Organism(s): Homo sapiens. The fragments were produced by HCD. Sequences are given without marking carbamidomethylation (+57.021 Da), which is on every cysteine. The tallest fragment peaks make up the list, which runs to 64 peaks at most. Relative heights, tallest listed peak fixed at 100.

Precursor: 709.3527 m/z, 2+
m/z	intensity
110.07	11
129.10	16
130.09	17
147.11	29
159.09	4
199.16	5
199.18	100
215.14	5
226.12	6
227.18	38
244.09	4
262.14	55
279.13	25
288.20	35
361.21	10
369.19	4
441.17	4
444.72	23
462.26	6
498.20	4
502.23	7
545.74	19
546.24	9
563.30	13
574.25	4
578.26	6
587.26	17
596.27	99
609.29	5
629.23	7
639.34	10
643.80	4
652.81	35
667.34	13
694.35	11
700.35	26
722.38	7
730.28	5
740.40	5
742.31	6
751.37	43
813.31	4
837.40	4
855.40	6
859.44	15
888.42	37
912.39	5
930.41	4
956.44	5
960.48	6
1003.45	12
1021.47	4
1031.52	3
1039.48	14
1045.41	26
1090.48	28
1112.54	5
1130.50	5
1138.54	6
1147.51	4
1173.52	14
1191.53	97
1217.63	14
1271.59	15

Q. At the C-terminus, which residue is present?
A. Lysine, K.

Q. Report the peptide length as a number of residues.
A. Peptide length = 13 residues.

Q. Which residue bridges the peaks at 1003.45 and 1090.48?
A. Gap 87.03: serine (S), residue mass 87.03.

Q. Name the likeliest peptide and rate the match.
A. IITSDHGMTTVDK (firm, 99%)

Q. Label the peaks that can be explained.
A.
110.07,immonium H
129.10,y1-18
130.09,y1-17
147.11,y1
199.18,a2
215.14,int IT
227.18,b2
262.14,y2
361.21,y3
441.17,int TSDH
444.72,y8^2+
462.26,y4
502.23,y9^2+
545.74,y10^2+
563.30,y5
587.26,y11-18^2+
596.27,y11^2+
639.34,a6
643.80,y12-18^2+
652.81,y12^2+
667.34,b6
694.35,y6
700.35,p-18^2+
751.37,y7
837.40,b8-18
855.40,b8
888.42,y8
1003.45,y9
1039.48,b10-18
1090.48,y10
1173.52,y11-18
1191.53,y11
1271.59,b12

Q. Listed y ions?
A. y1, y2, y3, y4, y5, y6, y7, y8, y9, y10, y11 and y12.

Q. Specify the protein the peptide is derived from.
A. Ectonucleotide pyrophosphatase/phosphodiesterase family member 7 (ENPP7, Q6UWV6), residues 242 to 254.

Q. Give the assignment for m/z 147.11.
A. mz=147.11; ion=y1; description=the last residue (K), charge 1+

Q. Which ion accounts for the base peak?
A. The peak at m/z 199.18 comes from a2, that is, the first 2 residues (II), charge 1+, minus CO.